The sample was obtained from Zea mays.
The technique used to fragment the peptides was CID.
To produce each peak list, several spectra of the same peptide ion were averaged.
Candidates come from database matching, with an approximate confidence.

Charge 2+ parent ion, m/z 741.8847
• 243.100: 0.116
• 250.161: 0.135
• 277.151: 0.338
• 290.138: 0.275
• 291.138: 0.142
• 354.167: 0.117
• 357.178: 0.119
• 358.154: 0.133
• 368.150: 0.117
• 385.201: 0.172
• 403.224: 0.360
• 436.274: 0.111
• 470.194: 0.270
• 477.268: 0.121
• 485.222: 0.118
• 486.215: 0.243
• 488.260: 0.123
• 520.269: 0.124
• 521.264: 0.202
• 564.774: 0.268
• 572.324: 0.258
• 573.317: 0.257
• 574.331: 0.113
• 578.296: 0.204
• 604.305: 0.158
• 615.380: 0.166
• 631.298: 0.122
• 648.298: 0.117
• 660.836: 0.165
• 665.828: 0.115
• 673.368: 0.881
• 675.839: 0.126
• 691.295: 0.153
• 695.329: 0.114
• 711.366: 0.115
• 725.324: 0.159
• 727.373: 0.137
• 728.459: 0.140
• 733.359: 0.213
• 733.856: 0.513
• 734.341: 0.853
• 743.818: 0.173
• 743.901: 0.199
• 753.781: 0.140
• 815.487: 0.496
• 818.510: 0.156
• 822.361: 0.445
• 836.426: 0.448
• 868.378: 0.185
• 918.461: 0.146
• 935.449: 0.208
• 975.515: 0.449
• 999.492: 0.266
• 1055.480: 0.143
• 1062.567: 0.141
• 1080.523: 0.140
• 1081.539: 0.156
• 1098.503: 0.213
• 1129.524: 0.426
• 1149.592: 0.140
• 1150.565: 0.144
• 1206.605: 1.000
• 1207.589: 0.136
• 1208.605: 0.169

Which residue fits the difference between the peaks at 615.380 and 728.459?
Peak-to-peak difference 113.079; matches leucine or isoleucine (L/I), residue mass 113.084.

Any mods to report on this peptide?
Yes. To report: carbamidomethylation on C6.

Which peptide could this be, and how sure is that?
YIGSSC[Carbamidomethyl]SLLVIDR (prob. 0.99)

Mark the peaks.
{"277.151": "b_2", "290.138": "y_2", "403.224": "y_3", "488.260": "y_8²⁺", "615.380": "y_5", "728.459": "y_6", "733.359": "parent-NH3²⁺", "815.487": "y_7", "868.378": "b_8", "975.515": "y_8", "1080.523": "b_10", "1081.539": "b_10 isotope", "1149.592": "y_10", "1206.605": "y_11", "1207.589": "y_11 isotope", "1208.605": "y_11 2nd isotope"}